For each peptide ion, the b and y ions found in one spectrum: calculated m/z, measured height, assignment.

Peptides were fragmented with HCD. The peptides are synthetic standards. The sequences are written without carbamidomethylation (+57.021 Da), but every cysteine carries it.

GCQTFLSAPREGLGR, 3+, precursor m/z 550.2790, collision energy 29
175.119 4 y1
218.059 22 b2
346.118 3 b3
392.725 7 y7++
402.246 2 y4
428.243 7 y8++
447.166 2 b4
471.759 27 y9++
528.301 41 y10++
601.836 46 y11++
652.359 83 y12++
716.389 100 y13++

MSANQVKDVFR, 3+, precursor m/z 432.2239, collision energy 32
175.119 31 y1
219.080 9 b2
322.187 19 y2
332.692 5 y5++
382.227 3 y6++
404.160 1 b4
421.256 50 y3
446.256 8 y7++
503.277 40 y8++
532.218 1 b5
536.283 62 y4
538.796 29 y9++
582.312 100 y10++
664.378 89 y5
763.446 59 y6
891.505 19 y7
1005.548 10 y8

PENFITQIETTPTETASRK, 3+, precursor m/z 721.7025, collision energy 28
147.113 4 y1
227.103 22 b2
341.146 15 b3
390.246 3 y3
445.241 67 y8++
461.283 4 y4
488.214 21 b4
495.764 11 y9++
546.288 6 y10++
562.331 10 y5
601.298 25 b5
610.810 6 y11++
667.352 7 y12++
691.373 10 y6
702.346 8 b6
731.381 7 y13++
781.905 33 y14++
792.421 11 y7
830.404 28 b7
838.447 15 y15++
889.474 100 y8
911.981 10 y16++
943.488 14 b8
969.002 28 y17++
990.521 15 y9
1033.524 10 y18++
1072.531 6 b9
1091.569 19 y10
1220.612 14 y11
1333.696 4 y12

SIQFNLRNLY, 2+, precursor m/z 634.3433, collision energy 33
182.081 20 y1
201.123 40 b2
295.165 5 y2
329.182 28 b3
430.243 3 b7++
476.250 3 b4
487.264 2 b8++
534.285 3 y8++
543.806 2 b9++
565.309 26 y4
678.393 21 y5
703.377 2 b6
792.436 54 y6
859.478 8 b7
939.505 100 y7
973.521 16 b8
1067.563 70 y8
1086.605 4 b9

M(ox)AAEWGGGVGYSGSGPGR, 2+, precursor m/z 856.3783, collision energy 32
175.119 4 y1
219.080 53 b2
290.117 34 b3
329.193 6 y3
386.215 9 y4
419.159 23 b4
473.247 4 y5
530.268 9 y6
605.239 5 b5
617.300 19 y7
647.302 3 y14++
662.260 3 b6
776.303 3 b8
780.363 10 y8
837.385 50 y9
936.453 10 y10
993.475 15 y11
1050.496 28 y12
1107.518 100 y13
1293.597 61 y14
1422.640 25 y15
1493.677 11 y16
1564.714 3 y17

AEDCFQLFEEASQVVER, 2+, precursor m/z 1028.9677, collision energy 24
175.119 16 y1
201.087 3 b2
304.162 28 y2
316.114 4 b3
403.230 41 y3
476.145 15 b4
502.298 26 y4
623.213 18 b5
630.357 13 y5
717.389 41 y6
751.272 29 b6
788.426 37 y7
864.356 43 b7
871.414 3 y14++
917.469 40 y8
928.928 3 y15++
1011.424 28 b8
1046.511 71 y9
1140.467 12 b9
1193.580 100 y10
1269.509 10 b10
1306.664 50 y11
1340.546 10 b11
1427.578 3 b12
1434.722 24 y12
1555.637 3 b13
1581.791 10 y13
1654.705 7 b14